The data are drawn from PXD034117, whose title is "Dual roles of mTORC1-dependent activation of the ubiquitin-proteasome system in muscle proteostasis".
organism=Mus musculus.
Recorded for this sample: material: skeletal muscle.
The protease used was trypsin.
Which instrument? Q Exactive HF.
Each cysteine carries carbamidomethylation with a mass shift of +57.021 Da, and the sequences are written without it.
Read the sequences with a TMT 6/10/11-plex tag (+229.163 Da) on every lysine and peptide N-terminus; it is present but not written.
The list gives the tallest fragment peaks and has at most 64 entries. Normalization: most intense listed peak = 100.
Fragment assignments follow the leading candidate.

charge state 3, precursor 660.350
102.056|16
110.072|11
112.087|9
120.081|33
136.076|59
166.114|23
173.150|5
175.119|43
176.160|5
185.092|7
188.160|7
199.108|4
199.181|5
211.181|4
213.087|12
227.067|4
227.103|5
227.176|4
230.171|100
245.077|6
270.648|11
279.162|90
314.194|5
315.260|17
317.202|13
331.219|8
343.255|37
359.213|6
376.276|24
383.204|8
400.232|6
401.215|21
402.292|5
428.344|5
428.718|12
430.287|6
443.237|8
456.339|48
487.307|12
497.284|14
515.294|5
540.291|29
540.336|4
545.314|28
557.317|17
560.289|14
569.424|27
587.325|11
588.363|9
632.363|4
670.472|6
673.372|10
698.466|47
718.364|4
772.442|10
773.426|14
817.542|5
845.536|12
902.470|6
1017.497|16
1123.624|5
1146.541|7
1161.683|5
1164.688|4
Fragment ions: y1 = 175.119, y2 = 331.219, y2++ = 166.114, y4 = 557.317, y4++ = 279.162, y7++ = 428.718, b1 = 343.255, b2 = 456.339, b3 = 569.424, b4 = 698.466, b5 = 845.536, b7 = 1123.624, y2-NH3 = 314.194, y3-NH3 = 443.237, y4-NH3 = 540.291, y4-NH3++ = 270.648, a1 = 315.260, a2 = 428.344, a4 = 670.472, a5 = 817.542, int SP = 185.092, int PE-CO = 199.108, int LI-CO = 199.181, int PD = 213.087, int PE = 227.103, int LI = 227.176, int PER = 383.204, Imm-E = 102.056, Imm-R-NH3 = 112.087, Imm-F = 120.081, Imm-Y = 136.076, whole tag = 230.171
What it could be:
- LLIEFYDSPDPERR, probability 90%
Share of listed intensity explained: 70%; Cleavages seen: 9 of 13; Protein: 1-acyl-sn-glycerol-3-phosphate acyltransferase epsilon (Agpat5, Q9D1E8); Position in protein: 292-305; Protein's organism: Mus musculus; Precursor neutral mass: 1978.028 Da